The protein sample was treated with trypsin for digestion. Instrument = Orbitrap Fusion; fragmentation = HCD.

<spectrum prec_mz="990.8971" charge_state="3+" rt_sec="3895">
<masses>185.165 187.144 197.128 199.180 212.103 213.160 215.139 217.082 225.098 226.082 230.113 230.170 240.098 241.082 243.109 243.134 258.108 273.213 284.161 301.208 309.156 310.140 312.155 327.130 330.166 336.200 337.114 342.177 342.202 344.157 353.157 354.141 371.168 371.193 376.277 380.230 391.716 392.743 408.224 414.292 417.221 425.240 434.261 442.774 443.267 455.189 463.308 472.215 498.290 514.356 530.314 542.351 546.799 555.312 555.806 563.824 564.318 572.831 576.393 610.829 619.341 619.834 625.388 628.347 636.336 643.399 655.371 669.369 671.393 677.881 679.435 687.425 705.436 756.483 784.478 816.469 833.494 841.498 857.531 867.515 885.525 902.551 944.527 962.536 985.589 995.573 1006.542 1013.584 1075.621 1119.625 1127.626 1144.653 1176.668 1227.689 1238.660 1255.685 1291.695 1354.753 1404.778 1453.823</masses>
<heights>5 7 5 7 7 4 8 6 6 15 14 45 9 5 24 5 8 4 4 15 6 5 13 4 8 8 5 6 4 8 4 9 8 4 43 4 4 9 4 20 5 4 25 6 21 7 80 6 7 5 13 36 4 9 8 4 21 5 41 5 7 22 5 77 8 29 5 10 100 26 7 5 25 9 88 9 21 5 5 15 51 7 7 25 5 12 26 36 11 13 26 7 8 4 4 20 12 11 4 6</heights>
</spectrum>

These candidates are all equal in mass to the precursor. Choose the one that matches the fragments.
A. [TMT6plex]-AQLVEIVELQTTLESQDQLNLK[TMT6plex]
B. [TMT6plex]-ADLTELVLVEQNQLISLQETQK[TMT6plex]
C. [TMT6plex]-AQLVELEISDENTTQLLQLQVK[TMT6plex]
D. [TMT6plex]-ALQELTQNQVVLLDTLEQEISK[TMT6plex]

Option D. b and y ions matched to peaks: 4 for A, 2 for B, 3 for C and 21 for D.

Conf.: confident
Assignments: y1+ at 376.28, y2+ at 463.31, y3+ at 576.39, y4+ at 705.44, y5+ at 833.49, y6+ at 962.54, y7+ at 1075.62, y8+ at 1176.67, y9+ at 1291.70, y10+ at 1404.78, b1+ at 301.21, b2+ at 414.29, b3+ at 542.35, b4+ at 671.39, b5+ at 784.48, b6+ at 885.53, b7+ at 1013.58, b8+ at 1127.63, b9+ at 1255.69, b10+ at 1354.75, b11+ at 1453.82, y4-H2O+ at 687.43, y5-NH3+ at 816.47, y6-H2O+ at 944.53, b6-H2O+ at 867.52, b7-H2O+ at 995.57, b9-NH3+ at 1238.66, a1+ at 273.21, a3+ at 514.36, a4+ at 643.40, a5+ at 756.48, a6+ at 857.53, a7+ at 985.59, a9+ at 1227.69, VL-CO internal at 185.17, LT-CO internal at 187.14, LT-H2O internal at 197.13, TQ-H2O internal at 212.10, VL internal at 213.16, LT internal at 215.14, DT internal at 217.08, TQ internal at 230.11, QE-H2O internal at 240.10, QN internal at 243.11, EL internal at 243.13, QE internal at 258.11, LDT-H2O internal at 312.16, LDT internal at 330.17, NQV internal at 342.18, LLD internal at 342.20, TQN internal at 344.16, QNQ internal at 371.17, LQE internal at 371.19, TQNQ internal at 472.22, tag ion at 230.17